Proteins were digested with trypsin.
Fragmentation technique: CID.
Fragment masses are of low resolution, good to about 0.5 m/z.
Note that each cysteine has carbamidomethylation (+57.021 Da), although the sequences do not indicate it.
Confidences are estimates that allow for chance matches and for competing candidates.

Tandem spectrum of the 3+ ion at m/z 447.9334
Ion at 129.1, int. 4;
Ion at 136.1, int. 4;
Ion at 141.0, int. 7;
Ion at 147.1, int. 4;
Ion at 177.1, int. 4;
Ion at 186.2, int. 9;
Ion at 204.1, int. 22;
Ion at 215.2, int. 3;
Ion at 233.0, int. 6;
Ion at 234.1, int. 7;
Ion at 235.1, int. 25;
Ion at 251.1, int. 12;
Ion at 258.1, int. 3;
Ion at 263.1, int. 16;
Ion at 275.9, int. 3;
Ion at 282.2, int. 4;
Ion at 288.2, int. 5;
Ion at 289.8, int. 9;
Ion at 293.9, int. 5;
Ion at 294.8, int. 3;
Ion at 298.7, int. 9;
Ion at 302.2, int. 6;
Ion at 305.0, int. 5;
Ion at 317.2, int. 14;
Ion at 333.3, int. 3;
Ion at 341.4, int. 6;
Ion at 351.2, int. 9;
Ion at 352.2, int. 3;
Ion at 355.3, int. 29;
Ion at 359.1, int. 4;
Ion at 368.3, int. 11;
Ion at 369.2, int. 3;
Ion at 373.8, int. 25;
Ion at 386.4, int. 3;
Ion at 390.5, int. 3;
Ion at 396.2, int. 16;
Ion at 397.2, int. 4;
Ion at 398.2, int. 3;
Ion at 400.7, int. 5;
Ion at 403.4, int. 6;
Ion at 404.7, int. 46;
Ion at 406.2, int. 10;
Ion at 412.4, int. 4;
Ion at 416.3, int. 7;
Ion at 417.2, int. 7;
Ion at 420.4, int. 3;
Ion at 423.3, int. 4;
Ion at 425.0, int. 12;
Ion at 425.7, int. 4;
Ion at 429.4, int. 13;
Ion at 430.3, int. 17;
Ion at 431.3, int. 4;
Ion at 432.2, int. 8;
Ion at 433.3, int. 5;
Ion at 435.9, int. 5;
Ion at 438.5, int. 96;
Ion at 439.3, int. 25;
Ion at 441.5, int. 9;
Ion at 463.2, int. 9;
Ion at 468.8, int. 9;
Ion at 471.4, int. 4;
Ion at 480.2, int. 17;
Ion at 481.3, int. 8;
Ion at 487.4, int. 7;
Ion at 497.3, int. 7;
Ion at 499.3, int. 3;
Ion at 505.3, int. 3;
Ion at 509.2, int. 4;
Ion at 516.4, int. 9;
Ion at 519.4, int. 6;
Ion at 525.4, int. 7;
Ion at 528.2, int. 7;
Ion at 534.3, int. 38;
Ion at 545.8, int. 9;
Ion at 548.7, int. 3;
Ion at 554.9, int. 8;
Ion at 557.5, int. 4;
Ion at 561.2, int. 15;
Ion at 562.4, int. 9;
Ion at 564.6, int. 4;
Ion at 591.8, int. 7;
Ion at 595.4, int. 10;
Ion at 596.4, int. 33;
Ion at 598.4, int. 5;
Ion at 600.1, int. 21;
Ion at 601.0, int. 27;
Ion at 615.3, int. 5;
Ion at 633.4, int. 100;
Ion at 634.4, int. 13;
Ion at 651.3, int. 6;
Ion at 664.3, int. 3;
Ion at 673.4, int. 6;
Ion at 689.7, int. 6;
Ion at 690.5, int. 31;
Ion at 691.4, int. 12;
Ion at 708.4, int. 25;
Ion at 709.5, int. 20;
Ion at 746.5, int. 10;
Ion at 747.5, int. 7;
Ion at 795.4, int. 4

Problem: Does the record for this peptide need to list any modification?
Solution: No, nothing to report.

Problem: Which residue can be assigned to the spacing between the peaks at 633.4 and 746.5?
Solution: The residue mass of leucine or isoleucine (L/I) is 113.1, which matches the gap of 113.1.

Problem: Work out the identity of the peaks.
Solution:
y1-H2O: 129.1
y1: 147.1
y2: 234.1
b6-H2O 2+: 289.8
b6 2+: 298.7
y6 2+: 317.2
b7 2+: 355.3
a4: 368.3
y7 2+: 373.8
b4: 396.2
b4 isotope: 397.2
b8 2+: 404.7
y4: 406.2
y8 2+: 423.3
b9 2+: 468.8
b5-NH3: 480.2
b5: 497.3
b10 2+: 519.4
y5: 534.3
b11-H2O 2+: 545.8
b11 2+: 554.9
b6: 596.4
y6: 633.4
y6 isotope: 634.4
y7: 746.5

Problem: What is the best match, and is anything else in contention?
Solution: ARPATVLVQTASK, probability 0.99

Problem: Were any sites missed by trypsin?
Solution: No, none.

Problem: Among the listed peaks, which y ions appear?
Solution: y1, y2, y4, y5, y6, y7 and y8.

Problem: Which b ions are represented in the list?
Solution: b4, b5, b6, b7, b8, b9, b10 and b11.